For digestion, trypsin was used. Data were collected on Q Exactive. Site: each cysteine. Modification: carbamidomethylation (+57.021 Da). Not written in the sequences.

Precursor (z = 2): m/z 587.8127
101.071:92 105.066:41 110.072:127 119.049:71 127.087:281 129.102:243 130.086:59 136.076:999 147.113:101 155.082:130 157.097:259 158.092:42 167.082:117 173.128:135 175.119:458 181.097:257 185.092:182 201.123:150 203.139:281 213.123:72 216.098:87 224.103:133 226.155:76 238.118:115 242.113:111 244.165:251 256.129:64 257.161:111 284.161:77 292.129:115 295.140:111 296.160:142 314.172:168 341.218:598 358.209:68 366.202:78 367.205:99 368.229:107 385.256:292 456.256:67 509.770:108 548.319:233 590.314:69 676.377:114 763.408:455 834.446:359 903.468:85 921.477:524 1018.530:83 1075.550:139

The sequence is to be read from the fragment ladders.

From precursor m/z 587.8127 and charge 2+, the neutral mass comes to 1173.611 Da.

Reading the y ions from the C-terminus, with water plus a proton (19.018) as the start:
y1 175.119: +156.101 = R
y3 385.256: +210.137 = a gap that may be L/I + P (this step gives no order)
y4 548.319: +163.063 = Y
y5 676.377: +128.058 = Q
y6 763.408: +87.031 = S
y7 834.446: +71.038 = A
y8 921.477: +87.031 = S
y9 1018.530: +97.053 = P
y10 1075.550: +57.020 = G
From the last y ion to the whole peptide (MH+): 99.07 = V

So far the sequence reads VGPSASQY(210.137 Da)R, with masses in place of the unread parts.

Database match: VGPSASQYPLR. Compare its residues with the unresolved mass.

The gap of 210.137 is PL, calculated 210.137.
Whole peptide: calculated 1173.614 Da, measured 1173.611.

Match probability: 0.99
Fragment ions: 101.071 -> immonium Q, 127.087 -> GP-CO internal, 129.102 -> a2, 136.076 -> immonium Y, 155.082 -> GP internal, 157.097 -> b2, 158.092 -> y1-NH3, 167.082 -> PS-H2O internal, 175.119 -> y1, 185.092 -> PS internal, 216.098 -> SQ internal, 224.103 -> GPS-H2O internal, 226.155 -> a3, 238.118 -> PSA-H2O internal, 242.113 -> GPS internal, 256.129 -> PSA internal, 292.129 -> QY internal, 368.229 -> y3-NH3, 385.256 -> y3, 509.770 -> y9(2+), 548.319 -> y4, 676.377 -> y5, 763.408 -> y6, 834.446 -> y7, 903.468 -> y8-H2O, 921.477 -> y8, 1018.530 -> y9, 1075.550 -> y10